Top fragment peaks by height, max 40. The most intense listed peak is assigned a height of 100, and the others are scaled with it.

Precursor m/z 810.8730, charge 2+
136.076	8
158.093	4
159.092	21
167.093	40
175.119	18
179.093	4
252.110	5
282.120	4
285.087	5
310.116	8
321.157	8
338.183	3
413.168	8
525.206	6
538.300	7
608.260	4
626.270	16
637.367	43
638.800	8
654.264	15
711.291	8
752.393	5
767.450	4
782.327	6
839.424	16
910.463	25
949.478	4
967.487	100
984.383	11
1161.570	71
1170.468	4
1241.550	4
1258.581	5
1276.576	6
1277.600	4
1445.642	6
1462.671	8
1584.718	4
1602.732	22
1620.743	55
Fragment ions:
175.119: y1
338.183: y2
538.300: y4
637.367: y5
752.393: y6
839.424: y7
910.463: y8
967.487: y9
1161.570: y10
638.800: y11(2+)
1462.671: y12
654.264: b5
711.291: b6
782.327: b7
984.383: b9
158.093: y1-NH3
321.157: y2-NH3
949.478: y9-H2O
1258.581: y11-H2O
1445.642: y12-NH3
626.270: a5
1620.743: parent
252.110: int H[Carbamidomethyl]G
282.120: int DH[Carbamidomethyl]-CO
310.116: int DH[Carbamidomethyl]
136.076: imm. Y
159.092: imm. W
Ranking:
1) GTWDH[Carbamidomethyl]GASDVSLYR (prob. 90%)
Modified residues: carbamidomethylation on H5
Precursor error: -0.9 ppm
Explained intensity: 81%
Source protein: Collagen alpha-1(XII) chain (Col12a1, Q60847)
Protein's organism: Mus musculus
Measured neutral mass: 1619.731 Da
Order not shown by the fragments: G1-T2, S11-L12

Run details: The sample was prepared from Mus musculus. Sample conditions: strain: C57BL/6; material: knee joint cartilage; health: osteoarthritis (anterior cruciate ligament transection). The digestion used trypsin. Tandem mass spectra were obtained on Q Exactive HF.